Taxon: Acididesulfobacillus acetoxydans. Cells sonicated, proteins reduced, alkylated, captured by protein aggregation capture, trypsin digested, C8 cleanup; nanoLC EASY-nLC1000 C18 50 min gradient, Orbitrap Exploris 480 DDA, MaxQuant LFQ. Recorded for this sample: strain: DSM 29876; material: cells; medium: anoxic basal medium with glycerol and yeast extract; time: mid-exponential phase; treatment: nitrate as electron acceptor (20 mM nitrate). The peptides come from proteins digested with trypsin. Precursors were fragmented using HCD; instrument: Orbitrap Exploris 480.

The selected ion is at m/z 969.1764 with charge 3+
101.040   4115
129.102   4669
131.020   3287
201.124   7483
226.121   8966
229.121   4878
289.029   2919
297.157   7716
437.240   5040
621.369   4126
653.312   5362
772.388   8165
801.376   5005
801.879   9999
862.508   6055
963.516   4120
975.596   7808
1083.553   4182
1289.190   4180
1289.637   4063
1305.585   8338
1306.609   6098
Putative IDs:
1. DLTPPEIALLAGLPQAPSAYDPYMHPK: about even, 60%
Neutral mass: 2904.507 Da
Peaks accounted for: y6 at 772.388 | y11 at 1305.585 | y14(2+) at 801.376 | b2 at 229.121 | b6 at 653.312 | y1-H2O at 129.102 | a2 at 201.124 | int(PQA) at 297.157 | int(PPEI) at 437.240